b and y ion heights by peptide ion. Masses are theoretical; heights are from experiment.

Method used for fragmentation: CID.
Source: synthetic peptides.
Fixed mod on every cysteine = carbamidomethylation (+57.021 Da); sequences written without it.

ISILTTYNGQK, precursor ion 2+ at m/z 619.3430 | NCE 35
moz 201.123, height 3, annotation b2
moz 275.171, height 1, annotation y2
moz 314.207, height 16, annotation b3
moz 332.193, height 5, annotation y3
moz 355.677, height 1, annotation y6²⁺
moz 406.201, height 1, annotation y7²⁺
moz 427.292, height 20, annotation b4
moz 446.236, height 10, annotation y4
moz 462.743, height 2, annotation y8²⁺
moz 519.285, height 21, annotation y9²⁺
moz 528.339, height 6, annotation b5
moz 562.801, height 4, annotation y10²⁺
moz 609.299, height 18, annotation y5
moz 629.387, height 2, annotation b6
moz 710.347, height 42, annotation y6
moz 792.450, height 2, annotation b7
moz 811.394, height 100, annotation y7
moz 906.493, height 6, annotation b8
moz 924.479, height 45, annotation y8
moz 963.515, height 2, annotation b9
moz 1037.563, height 16, annotation y9
moz 1091.573, height 6, annotation b10
moz 1124.595, height 5, annotation y10

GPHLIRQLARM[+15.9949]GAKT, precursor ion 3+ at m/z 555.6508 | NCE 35
moz 188.613, height 1, annotation y4²⁺
moz 203.116, height 1, annotation b4²⁺
moz 248.160, height 3, annotation y2
moz 259.658, height 1, annotation b5²⁺
moz 262.131, height 1, annotation y5²⁺
moz 292.140, height 7, annotation b3
moz 319.198, height 1, annotation y3
moz 337.708, height 3, annotation b6²⁺
moz 340.181, height 1, annotation y6²⁺
moz 375.700, height 1, annotation y7²⁺
moz 376.219, height 1, annotation y4
moz 401.738, height 7, annotation b7²⁺
moz 405.224, height 7, annotation b4
moz 432.242, height 2, annotation y8²⁺
moz 458.280, height 11, annotation b8²⁺
moz 493.798, height 6, annotation b9²⁺
moz 496.271, height 89, annotation y9²⁺
moz 518.309, height 5, annotation b5
moz 523.254, height 16, annotation y5
moz 571.849, height 18, annotation b10²⁺
moz 574.322, height 5, annotation y10²⁺
moz 630.864, height 27, annotation y11²⁺
moz 673.877, height 3, annotation b12²⁺
moz 674.410, height 3, annotation b6
moz 679.356, height 8, annotation y6
moz 687.406, height 43, annotation y12²⁺
moz 709.396, height 43, annotation b13²⁺
moz 750.393, height 8, annotation y7
moz 755.935, height 30, annotation y13²⁺
moz 773.443, height 100, annotation b14²⁺
moz 802.468, height 1, annotation b7
moz 804.462, height 1, annotation y14²⁺
moz 863.477, height 2, annotation y8
moz 915.552, height 1, annotation b8
moz 986.589, height 1, annotation b9
moz 991.535, height 3, annotation y9
moz 1142.691, height 1, annotation b10

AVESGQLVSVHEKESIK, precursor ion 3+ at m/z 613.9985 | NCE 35
moz 171.113, height 1, annotation b2
moz 174.118, height 1, annotation y3²⁺
moz 260.197, height 1, annotation y2
moz 300.155, height 1, annotation b3
moz 347.229, height 1, annotation y3
moz 367.208, height 1, annotation y6²⁺
moz 387.187, height 1, annotation b4
moz 435.738, height 1, annotation y7²⁺
moz 444.209, height 1, annotation b5
moz 476.271, height 1, annotation y4
moz 485.272, height 1, annotation y8²⁺
moz 528.788, height 4, annotation y9²⁺
moz 554.293, height 1, annotation b11²⁺
moz 572.267, height 1, annotation b6
moz 578.322, height 6, annotation y10²⁺
moz 634.864, height 2, annotation y11²⁺
moz 682.862, height 1, annotation b13²⁺
moz 685.352, height 1, annotation b7
moz 698.893, height 3, annotation y12²⁺
moz 727.404, height 12, annotation y13²⁺
moz 733.409, height 1, annotation y6
moz 770.920, height 26, annotation y14²⁺
moz 784.420, height 1, annotation b8
moz 790.899, height 1, annotation b15²⁺
moz 835.441, height 100, annotation y15²⁺
moz 847.441, height 1, annotation b16²⁺
moz 870.468, height 1, annotation y7
moz 871.452, height 1, annotation b9
moz 884.976, height 1, annotation y16²⁺
moz 969.536, height 1, annotation y8
moz 970.520, height 1, annotation b10
moz 1056.568, height 1, annotation y9
moz 1155.637, height 1, annotation y10
moz 1268.721, height 1, annotation y11
moz 1396.779, height 1, annotation y12

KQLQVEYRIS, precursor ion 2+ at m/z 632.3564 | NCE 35
moz 219.134, height 1, annotation y2
moz 257.161, height 6, annotation b2
moz 299.190, height 1, annotation b5²⁺
moz 334.174, height 1, annotation y5²⁺
moz 370.245, height 9, annotation b3
moz 375.235, height 10, annotation y3
moz 445.243, height 1, annotation b7²⁺
moz 447.738, height 1, annotation y7²⁺
moz 498.303, height 3, annotation b4
moz 504.280, height 1, annotation y8²⁺
moz 523.293, height 41, annotation b8²⁺
moz 538.298, height 67, annotation y4
moz 568.309, height 7, annotation y9²⁺
moz 579.835, height 68, annotation b9²⁺
moz 597.372, height 10, annotation b5
moz 667.341, height 48, annotation y5
moz 726.414, height 25, annotation b6
moz 766.409, height 53, annotation y6
moz 889.478, height 5, annotation b7
moz 894.468, height 51, annotation y7
moz 1007.552, height 100, annotation y8
moz 1045.579, height 1, annotation b8
moz 1135.611, height 58, annotation y9
moz 1158.663, height 1, annotation b9

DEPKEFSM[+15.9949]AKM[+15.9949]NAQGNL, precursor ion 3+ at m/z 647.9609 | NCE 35
moz 245.077, height 10, annotation b2
moz 246.145, height 4, annotation y2
moz 300.137, height 3, annotation b5²⁺
moz 303.166, height 7, annotation y3
moz 342.130, height 1, annotation b3
moz 417.187, height 1, annotation b7²⁺
moz 431.225, height 12, annotation y4
moz 446.221, height 2, annotation y8²⁺
moz 470.225, height 2, annotation b4
moz 481.740, height 4, annotation y9²⁺
moz 490.705, height 4, annotation b8²⁺
moz 502.262, height 4, annotation y5
moz 526.224, height 8, annotation b9²⁺
moz 555.258, height 6, annotation y10²⁺
moz 590.271, height 25, annotation b10²⁺
moz 598.774, height 38, annotation y11²⁺
moz 599.267, height 34, annotation b5
moz 616.305, height 38, annotation y6
moz 663.789, height 4, annotation b11²⁺
moz 672.308, height 1, annotation y12²⁺
moz 720.810, height 15, annotation b12²⁺
moz 736.829, height 2, annotation y13²⁺
moz 746.336, height 4, annotation b6
moz 756.329, height 54, annotation b13²⁺
moz 763.340, height 5, annotation y7
moz 800.877, height 1, annotation y14²⁺
moz 820.358, height 100, annotation b14²⁺
moz 833.368, height 4, annotation b7
moz 849.403, height 51, annotation y15²⁺
moz 891.435, height 2, annotation y8
moz 962.472, height 3, annotation y9
moz 980.403, height 3, annotation b8
moz 1051.440, height 3, annotation b9
moz 1109.508, height 1, annotation y10
moz 1179.535, height 1, annotation b10